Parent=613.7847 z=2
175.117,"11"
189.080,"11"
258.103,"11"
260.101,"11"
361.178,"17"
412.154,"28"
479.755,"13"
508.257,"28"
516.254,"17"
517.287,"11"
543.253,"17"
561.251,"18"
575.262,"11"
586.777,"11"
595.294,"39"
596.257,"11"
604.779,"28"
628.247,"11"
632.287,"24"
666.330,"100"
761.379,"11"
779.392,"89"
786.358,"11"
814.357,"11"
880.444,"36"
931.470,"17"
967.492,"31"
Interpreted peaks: 175.117 is y1 +R; 361.178 is y3 +GE; 508.257 is y4 +F; 595.294 is y5 +S; 666.330 is y6 +A; 779.392 is y7 +L; 880.444 is y8 +T; 967.492 is y9 +S; 561.251 is b6; 632.287 is b7 +A; 761.379 is y7-H2O; 604.779 is prec-H2O++
Candidate: DGSSTLASFGER
Match confidence: 99%
Mods: none; Chemical formula: C50H79N15O21; Monoisotopic mass: 1225.5575 Da; Precursor error: -2.2 ppm; Cleavages seen: 8 of 11; Species: Escherichia coli; Measured neutral mass: 1225.555 Da

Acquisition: Sample: Escherichia coli. Sample conditions: extract: phosphopeptide enrichment. The protease here was trypsin. Mass spectrometer used: TripleTOF 5600.